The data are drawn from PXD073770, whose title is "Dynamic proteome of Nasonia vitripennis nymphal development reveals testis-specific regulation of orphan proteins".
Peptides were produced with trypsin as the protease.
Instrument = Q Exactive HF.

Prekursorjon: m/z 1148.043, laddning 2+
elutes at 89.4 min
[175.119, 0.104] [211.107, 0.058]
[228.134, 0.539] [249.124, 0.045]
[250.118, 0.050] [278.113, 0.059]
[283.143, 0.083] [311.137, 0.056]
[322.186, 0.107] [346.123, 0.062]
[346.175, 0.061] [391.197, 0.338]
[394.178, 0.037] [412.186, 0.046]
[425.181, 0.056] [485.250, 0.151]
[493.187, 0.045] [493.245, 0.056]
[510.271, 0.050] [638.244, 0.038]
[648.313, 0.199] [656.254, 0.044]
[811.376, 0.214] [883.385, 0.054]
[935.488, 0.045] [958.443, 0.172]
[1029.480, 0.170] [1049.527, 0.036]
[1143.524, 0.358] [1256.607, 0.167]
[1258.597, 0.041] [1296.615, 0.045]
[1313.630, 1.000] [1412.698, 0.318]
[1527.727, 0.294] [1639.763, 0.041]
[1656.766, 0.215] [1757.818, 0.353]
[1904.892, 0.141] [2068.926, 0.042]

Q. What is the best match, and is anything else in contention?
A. LNYFTEDVGLNAFYYYFR
Posterior probability: 0.99

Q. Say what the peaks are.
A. y10 = 1313.630; b2 = 228.134; y8 = 1143.524; y14 = 1757.818; b3 = 391.197; y11 = 1412.698; y12 = 1527.727; y13 = 1656.766; y5 = 811.376; y4 = 648.313; y6 = 958.443; y7 = 1029.480; y9 = 1256.607; y3 = 485.250; y15 = 1904.892; y2 = 322.186; y1 = 175.119; internal YF-28 = 283.143; internal TED = 346.123; internal NY = 278.113; b2-17 = 211.107; internal NYF = 425.181; internal YF = 311.137; b7 = 883.385; internal NY-28 = 250.118; internal YFT = 412.186; internal FT = 249.124; internal YFT-18 = 394.178

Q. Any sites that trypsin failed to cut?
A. None were missed.

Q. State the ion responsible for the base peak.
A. The signal at m/z 1313.630 is annotated y10: the last 10 residues (GLNAFYYYFR), charge 1+.

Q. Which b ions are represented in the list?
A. b2, b3 and b7.